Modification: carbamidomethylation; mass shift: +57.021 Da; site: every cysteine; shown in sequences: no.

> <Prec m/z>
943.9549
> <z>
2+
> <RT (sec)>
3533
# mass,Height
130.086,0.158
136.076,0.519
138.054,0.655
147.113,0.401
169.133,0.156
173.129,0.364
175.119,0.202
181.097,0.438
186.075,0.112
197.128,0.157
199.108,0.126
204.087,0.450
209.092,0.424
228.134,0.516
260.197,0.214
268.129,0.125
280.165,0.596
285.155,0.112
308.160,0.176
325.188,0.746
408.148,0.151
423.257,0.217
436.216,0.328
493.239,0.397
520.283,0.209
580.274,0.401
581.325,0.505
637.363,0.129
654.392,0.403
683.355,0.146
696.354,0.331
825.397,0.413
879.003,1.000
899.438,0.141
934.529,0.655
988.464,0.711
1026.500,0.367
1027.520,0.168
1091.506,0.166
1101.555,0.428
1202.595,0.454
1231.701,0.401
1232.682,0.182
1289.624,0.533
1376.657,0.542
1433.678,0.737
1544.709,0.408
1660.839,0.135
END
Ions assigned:
| m/z | ion |
|---|---|
| 147.113 | y_1 |
| 260.197 | y_2 |
| 423.257 | y_3 |
| 581.325 | y_5 |
| 696.354 | y_6 |
| 825.397 | y_7 |
| 988.464 | y_8 |
| 1101.555 | y_9 |
| 1202.595 | y_10 |
| 1289.624 | y_11 |
| 1376.657 | y_12 |
| 1433.678 | y_13 |
| 899.438 | b_9 |
| 130.086 | y_1-NH3 |
| 1544.709 | y_14-NH3 |
| 209.092 | b_2-H2O |
| 308.160 | b_3-H2O |
| 436.216 | b_4-H2O |
| 493.239 | b_5-H2O |
| 580.274 | b_6-H2O |
| 199.108 | a_2 |
| 169.133 | int(PV-CO) |
| 197.128 | int(PV) |
| 228.134 | int(VQ) |
| 285.155 | int(VQG) |
| 325.188 | int(PVQ) |
| 136.076 | Imm-Y |
Peptide call: EPVQGSSTLYEDSAYIK
Chance of being right: 99%
Mods: none
Theoretical neutral mass: 1885.8945 Da
Error: +0.4 ppm
Matched intensity: 59%
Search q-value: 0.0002
Protein: Cadherin (DPMN_007529, A0A9D4MXI7)
Protein's organism: Dreissena polymorpha
Order taken from the database: E1-Q4, S13-A14

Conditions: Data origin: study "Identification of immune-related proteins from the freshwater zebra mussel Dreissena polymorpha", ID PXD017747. The sample material stems from Dreissena polymorpha. Proteolysis: trypsin. Measured on Q Exactive HF.